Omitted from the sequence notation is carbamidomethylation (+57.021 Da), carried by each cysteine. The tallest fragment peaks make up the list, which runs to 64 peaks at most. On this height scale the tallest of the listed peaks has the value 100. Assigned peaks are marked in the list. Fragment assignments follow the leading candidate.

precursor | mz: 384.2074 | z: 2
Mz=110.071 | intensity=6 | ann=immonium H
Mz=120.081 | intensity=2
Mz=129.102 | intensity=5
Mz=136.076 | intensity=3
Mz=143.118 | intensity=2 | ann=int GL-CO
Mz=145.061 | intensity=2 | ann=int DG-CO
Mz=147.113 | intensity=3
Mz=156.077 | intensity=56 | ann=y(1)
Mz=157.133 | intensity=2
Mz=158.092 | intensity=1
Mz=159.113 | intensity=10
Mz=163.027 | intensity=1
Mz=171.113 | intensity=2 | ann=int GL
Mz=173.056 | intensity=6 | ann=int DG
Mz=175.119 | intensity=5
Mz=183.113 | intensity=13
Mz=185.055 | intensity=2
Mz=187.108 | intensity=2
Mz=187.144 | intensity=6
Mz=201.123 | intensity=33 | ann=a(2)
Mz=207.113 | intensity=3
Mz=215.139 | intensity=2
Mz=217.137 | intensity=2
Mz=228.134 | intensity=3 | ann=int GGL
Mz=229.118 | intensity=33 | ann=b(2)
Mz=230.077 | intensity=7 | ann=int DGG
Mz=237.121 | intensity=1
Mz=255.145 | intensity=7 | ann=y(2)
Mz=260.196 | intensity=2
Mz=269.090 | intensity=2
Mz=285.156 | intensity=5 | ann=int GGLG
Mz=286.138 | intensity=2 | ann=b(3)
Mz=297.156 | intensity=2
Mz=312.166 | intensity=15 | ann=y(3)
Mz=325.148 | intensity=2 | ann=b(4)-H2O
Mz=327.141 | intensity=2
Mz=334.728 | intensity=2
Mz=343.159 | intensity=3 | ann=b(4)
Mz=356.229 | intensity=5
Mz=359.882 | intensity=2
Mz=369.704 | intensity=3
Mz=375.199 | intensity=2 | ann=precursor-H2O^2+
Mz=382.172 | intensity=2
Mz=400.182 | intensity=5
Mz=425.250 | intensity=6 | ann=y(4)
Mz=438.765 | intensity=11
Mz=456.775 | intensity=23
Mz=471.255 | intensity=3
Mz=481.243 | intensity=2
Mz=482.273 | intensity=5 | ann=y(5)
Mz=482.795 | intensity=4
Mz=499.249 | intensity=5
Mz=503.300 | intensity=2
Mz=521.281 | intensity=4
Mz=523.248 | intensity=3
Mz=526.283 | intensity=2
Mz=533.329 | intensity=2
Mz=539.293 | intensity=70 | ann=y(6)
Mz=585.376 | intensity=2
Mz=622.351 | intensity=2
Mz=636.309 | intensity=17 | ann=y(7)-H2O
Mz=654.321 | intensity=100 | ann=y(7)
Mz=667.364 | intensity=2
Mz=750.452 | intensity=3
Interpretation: IDGGLGVH, 50%; or LDGGLGVH, 50%
Leucine and isoleucine cannot be told apart here.
Neutral mass: 766.400 Da

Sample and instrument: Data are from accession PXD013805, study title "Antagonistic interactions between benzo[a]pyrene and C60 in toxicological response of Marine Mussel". Sample organism: Mytilus galloprovincialis. The sample: material: digestive gland. Digest: trypsin. Acquisition was done on LTQ Orbitrap Velos.